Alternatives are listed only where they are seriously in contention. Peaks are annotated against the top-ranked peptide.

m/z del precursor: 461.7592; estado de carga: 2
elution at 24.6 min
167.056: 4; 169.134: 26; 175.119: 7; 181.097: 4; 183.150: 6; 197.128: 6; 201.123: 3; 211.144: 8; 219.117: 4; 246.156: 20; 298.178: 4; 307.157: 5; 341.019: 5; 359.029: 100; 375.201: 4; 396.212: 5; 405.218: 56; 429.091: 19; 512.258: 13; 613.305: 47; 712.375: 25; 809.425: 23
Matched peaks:
y1 175.119
y2 246.156
y3 375.201
y4 512.258
y5 613.305
y5++ 307.157
y6 712.375
y7 809.425
y7++ 405.218
b2 211.144
y7-H2O++ 396.212
a2 183.150
int. PV-CO 169.134
int. PV 197.128
int. VT 201.123
int. PVT 298.178
Call: IPVTHEAR
Reliability: very strong, 99%
Not ruled out: -
Elemental formula: C40H67N13O12
Monoisotopic mass: 921.5032 Da
Precursor mass error: +0.7 ppm
Backbone bonds with an ion: 7 of 7
Organism: Pseudomonas aeruginosa
Termini: one end was not made by the enzyme

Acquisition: Origin (species): Pseudomonas aeruginosa PAO1. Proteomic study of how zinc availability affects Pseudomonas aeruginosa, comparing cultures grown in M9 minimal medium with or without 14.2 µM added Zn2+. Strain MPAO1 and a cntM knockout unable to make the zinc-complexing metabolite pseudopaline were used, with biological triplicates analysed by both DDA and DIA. Experimental condition: material: cells; medium: M9 minimal medium; time: 16 h (mid-log phase). Protein digestion was performed with trypsin. Measurements were performed with Q Exactive as the instrument.